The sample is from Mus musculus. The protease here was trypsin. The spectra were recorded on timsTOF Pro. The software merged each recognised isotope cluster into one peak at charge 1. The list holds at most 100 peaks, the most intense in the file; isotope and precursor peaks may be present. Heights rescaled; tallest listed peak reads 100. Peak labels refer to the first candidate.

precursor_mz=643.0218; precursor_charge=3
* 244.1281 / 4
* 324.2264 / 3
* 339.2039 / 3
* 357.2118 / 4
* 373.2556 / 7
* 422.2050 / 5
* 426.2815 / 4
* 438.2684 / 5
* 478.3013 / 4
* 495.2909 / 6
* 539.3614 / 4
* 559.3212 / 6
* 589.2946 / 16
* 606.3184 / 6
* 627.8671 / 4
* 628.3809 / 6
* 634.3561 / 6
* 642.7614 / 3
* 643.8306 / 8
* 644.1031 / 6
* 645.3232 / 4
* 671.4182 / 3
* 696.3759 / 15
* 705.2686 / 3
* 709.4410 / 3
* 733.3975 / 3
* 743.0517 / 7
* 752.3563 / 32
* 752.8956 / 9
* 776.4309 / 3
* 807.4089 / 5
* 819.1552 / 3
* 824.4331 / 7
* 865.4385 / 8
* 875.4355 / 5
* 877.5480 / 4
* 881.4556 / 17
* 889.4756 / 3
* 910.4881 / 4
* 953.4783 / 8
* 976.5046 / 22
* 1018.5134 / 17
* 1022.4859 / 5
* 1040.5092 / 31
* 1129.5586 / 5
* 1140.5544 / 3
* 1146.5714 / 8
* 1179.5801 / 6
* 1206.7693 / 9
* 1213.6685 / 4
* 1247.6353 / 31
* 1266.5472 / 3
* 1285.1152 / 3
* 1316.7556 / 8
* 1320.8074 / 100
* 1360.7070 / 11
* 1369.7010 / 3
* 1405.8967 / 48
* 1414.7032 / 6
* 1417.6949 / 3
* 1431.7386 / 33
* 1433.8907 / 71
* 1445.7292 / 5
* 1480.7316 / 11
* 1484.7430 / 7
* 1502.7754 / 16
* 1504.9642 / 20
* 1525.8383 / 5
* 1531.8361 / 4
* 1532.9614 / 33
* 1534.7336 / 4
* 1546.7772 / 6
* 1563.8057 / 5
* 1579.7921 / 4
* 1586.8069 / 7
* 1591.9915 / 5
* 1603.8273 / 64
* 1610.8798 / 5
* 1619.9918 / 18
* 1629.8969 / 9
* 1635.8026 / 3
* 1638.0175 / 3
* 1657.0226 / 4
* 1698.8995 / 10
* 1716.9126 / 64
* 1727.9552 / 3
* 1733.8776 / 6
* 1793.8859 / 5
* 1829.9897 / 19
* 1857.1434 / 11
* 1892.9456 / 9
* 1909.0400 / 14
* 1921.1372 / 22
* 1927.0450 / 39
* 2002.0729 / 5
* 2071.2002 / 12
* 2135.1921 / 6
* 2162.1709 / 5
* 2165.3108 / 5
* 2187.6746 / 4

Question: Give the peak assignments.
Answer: 373.26 = y3+; 559.32 = y5+; 696.38 = y6+; 824.43 = y7+; 881.46 = y8+; 1018.51 = y9+; 1146.57 = y10+; 1360.71 = y12+; 1431.74 = y13+; 1502.78 = y14+; 1603.83 = y15+; 1716.91 = y16+; 1829.99 = y17+; 324.23 = b3+; 807.41 = y7-NH3+; 1414.70 = y13-NH3+; 1586.81 = y15-NH3+; 1698.90 = y16-H2O+; 478.30 = b5-H2O+; 1213.67 = b12-H2O+; 1927.05 = precursor+; 244.13 = int(TAA); 357.21 = int(LTAA)

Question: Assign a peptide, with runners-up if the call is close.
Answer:
#1 PLLTAAITQHGQHADVVR	confident, 99%

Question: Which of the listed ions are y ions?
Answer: y3, y5, y6, y7, y8, y9, y10, y12, y13, y14, y15, y16 and y17.